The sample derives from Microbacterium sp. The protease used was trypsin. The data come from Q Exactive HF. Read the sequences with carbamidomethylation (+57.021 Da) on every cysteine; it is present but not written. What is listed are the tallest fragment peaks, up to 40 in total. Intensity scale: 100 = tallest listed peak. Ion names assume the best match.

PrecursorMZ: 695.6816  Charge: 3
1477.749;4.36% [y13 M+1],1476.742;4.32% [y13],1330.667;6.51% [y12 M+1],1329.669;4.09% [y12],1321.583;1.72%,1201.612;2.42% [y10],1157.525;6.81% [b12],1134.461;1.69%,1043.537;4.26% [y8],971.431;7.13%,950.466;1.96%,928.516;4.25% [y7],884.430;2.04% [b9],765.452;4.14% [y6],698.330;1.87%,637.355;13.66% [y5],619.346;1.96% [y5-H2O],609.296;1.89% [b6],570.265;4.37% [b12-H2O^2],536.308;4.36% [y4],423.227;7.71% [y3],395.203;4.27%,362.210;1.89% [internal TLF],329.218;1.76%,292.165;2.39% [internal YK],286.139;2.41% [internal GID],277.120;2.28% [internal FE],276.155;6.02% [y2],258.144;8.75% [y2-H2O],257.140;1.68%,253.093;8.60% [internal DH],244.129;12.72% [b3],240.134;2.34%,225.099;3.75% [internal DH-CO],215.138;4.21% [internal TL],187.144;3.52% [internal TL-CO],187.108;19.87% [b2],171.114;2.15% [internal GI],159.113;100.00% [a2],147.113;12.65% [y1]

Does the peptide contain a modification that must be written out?
No, there is none to report.

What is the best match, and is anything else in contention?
{"SVGIDHFGASADYKTLFEK": "99%"}

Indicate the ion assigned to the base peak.
The peak at m/z 159.113 belongs to a2, i.e. the first 2 residues (SV), charge 1+, minus CO.

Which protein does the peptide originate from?
Transketolase (MLI01_27340, A0A4Y4BAK9, Microbacterium maritypicum), residues 662 to 680; number of other genes with the same peptide: 2.

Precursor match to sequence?
m/z calculated: 695.6811. Resulting error: +0.7 ppm.

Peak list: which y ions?
y1, y2, y3, y4, y5, y6, y7, y8, y10, y12 and y13.